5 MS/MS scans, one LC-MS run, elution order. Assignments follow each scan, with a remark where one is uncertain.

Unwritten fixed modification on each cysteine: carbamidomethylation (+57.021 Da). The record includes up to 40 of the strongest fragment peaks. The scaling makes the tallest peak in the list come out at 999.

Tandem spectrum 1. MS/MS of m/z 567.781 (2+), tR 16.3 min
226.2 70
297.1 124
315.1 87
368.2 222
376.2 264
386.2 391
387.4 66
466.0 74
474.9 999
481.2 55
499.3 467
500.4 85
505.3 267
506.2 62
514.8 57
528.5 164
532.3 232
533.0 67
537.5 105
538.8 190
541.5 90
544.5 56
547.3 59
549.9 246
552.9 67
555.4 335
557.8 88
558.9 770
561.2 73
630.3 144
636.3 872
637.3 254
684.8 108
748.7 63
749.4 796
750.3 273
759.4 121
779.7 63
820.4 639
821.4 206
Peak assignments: 376.2 y4; 505.3 y5 +E; 636.3 y6 +M; 749.4 y7 +I; 820.4 y8 +A; 474.9 y9++ +K; 532.3 y10++ +D; 315.1 b3 +ADK; 386.2 b4 +A; 499.3 b5 +I; 630.3 b6 +M; 759.4 b7 +E; 297.1 b3-H2O; 368.2 b4-H2O; 481.2 b5-H2O; 558.9 p-H2O++; 387.4 b4 13C; 500.4 b5 13C; 506.2 y5 13C; 637.3 y6 13C; 750.3 y7 13C; 821.4 y8 13C
Call: ADKAIMEGSGR, probability 99%
Chemical formula: C45H79N15O17S; Monoisotopic mass: 1133.5499 Da; Cleavages seen: 7 of 10; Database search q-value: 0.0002; Protein match: Myosin-binding protein C, slow-type (Mybpc1, A0A571BEN1); Taxon: Mus musculus

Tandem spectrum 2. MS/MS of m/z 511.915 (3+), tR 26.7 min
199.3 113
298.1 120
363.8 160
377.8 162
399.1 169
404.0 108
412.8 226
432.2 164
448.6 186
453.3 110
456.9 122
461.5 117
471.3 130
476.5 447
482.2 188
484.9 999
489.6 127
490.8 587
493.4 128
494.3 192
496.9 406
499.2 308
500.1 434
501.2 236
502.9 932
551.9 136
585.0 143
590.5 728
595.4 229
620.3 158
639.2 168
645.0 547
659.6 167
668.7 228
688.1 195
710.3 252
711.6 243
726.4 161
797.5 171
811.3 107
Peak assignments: 432.2 y3 +QER; 595.4 y4 +Y; 298.1 y4++; 710.3 y5 +D; 448.6 y7++ +NA; 668.7 y12++; 199.3 b2 +VV; 471.3 b5 +ANS; 639.2 b7 +PA; 412.8 b9++ +NA; 551.9 b11++ +DY
Call: VVANSPANADYQER, probability 90%
Chemical formula: C64H100N20O24; Monoisotopic mass: 1532.7219 Da; Cleavages seen: 6 of 13; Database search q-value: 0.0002

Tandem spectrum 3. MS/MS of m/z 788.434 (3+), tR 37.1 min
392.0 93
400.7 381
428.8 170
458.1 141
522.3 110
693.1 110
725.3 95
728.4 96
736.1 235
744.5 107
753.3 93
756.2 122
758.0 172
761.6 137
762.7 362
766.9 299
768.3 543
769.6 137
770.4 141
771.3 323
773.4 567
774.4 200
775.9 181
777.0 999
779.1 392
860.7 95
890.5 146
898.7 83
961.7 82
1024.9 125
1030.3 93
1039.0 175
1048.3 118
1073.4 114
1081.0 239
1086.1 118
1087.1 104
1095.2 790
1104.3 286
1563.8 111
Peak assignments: none
Call: no reliable match

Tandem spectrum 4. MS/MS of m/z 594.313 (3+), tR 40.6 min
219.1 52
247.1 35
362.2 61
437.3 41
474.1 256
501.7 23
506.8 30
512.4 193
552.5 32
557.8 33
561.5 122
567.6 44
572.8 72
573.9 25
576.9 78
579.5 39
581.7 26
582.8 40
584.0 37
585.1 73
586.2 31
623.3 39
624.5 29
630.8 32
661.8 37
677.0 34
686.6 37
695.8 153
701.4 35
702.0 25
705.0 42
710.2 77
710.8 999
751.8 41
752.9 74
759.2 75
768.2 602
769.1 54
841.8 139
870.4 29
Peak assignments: 437.3 y3 +YVR; 552.5 y4 +D; 623.3 y5 +A; 710.8 y13++; 474.1 y13+++; 768.2 y14++ +D; 512.4 y14+++; 841.8 y15++ +F; 561.5 y15+++; 247.1 b2 +VF; 362.2 b3 +D
Call: VFDPEGKGSLKADYVR, probability 99%
Chemical formula: C80H125N21O25; Monoisotopic mass: 1779.9155 Da; Cleavages seen: 6 of 15; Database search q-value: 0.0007; Protein match: Myosin regulatory light chain 2, ventricular/cardiac muscle isoform (Myl2, P51667); Taxon: Mus musculus

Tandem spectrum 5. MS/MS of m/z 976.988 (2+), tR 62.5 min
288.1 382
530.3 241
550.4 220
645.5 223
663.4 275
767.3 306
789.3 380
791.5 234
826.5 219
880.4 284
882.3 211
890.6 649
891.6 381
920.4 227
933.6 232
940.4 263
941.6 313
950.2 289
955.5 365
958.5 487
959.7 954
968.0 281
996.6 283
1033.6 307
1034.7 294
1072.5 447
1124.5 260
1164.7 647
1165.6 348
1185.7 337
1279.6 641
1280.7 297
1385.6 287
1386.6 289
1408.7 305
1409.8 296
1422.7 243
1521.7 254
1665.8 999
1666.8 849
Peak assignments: 288.1 y2 +LR; 550.4 y4 +FD; 663.4 y5 +L; 791.5 y6 +K; 1033.6 y8 +NQ; 1164.7 y9 +M; 1279.6 y10 +D; 1408.7 y11 +E; 1521.7 y12 +L; 933.6 y15++ +SKE; 789.3 b7; 920.4 b8 +M; 1665.8 b14; 1385.6 b12-H2O; 1386.6 b12-NH3; 968.0 p-H2O++; 1165.6 y9 13C; 1280.7 y10 13C; 1409.8 y11 13C; 1666.8 b14 13C
Call: SSKELEDMNQKLFDLR, probability 99%
Chemical formula: C83H137N23O29S; Monoisotopic mass: 1951.9673 Da; Cleavages seen: 10 of 15; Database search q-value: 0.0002; Protein match: Troponin I, fast skeletal muscle (Tnni2, P13412); Taxon: Mus musculus

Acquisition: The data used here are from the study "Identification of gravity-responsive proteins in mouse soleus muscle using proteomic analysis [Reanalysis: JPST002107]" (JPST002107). The material is from Mus musculus. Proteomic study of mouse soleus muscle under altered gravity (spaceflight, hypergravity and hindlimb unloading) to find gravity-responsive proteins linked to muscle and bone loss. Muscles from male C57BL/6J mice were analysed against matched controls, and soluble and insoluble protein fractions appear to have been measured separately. Protease used: trypsin. Mass spectrometer: LTQ Orbitrap Elite. Fragmentation method: CID. Low-resolution MS/MS; allow 0.5 m/z on fragment masses.